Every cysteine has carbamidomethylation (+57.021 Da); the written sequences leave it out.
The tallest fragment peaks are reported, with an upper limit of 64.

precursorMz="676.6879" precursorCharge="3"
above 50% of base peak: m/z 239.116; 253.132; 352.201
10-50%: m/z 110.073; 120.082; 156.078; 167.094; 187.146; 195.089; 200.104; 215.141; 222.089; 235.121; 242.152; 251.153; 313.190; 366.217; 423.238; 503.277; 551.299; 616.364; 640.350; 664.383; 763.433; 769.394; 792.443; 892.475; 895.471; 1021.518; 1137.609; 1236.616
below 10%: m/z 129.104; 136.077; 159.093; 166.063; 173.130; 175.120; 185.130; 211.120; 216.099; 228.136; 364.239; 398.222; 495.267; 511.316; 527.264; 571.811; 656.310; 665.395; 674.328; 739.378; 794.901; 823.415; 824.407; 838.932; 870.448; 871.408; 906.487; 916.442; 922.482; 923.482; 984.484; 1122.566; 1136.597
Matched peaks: {"y1": 156.08, "y2": 253.13, "y3": 366.22, "y4": 503.28, "y5": 616.36, "y6": 763.43, "y7": 892.48, "y8": 1021.52, "y9": 1122.57, "y10": 1236.62, "y12(2+)": 739.38, "y14(2+)": 838.93, "y15(2+)": 895.47, "b2": 239.12, "b3": 352.20, "b4": 423.24, "b5": 551.30, "b6": 664.38, "b7": 792.44, "b8": 906.49, "y2-18": 235.12, "y11-17(2+)": 674.33, "y13-17(2+)": 794.90, "b9-18(2+)": 495.27, "b14-17(2+)": 823.42, "a2": 211.12, "internal LA": 185.13, "internal AQ": 200.10, "internal NT": 216.10, "internal QL": 242.15, "internal HL": 251.15, "internal LAQ": 313.19, "internal LHL": 364.24, "internal FLH": 398.22, "internal EFLH": 527.26, "imm H": 110.07, "imm F": 120.08}
Best candidate: THLAQLQNTEEFLHLPH
Confidence: 0.99
Modifications: none | Chemical formula: C91H138N26O27 | Calculated monoisotopic mass: 2027.0225 Da | Mass error: +9.6 ppm | Source protein: Kelch repeat and BTB domain-containing protein 4 (KBTBD4, Q9NVX7) | Observed mass: 2027.042 Da

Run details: The sample analysed here came from Homo sapiens. Spectra were acquired by HCD fragmentation.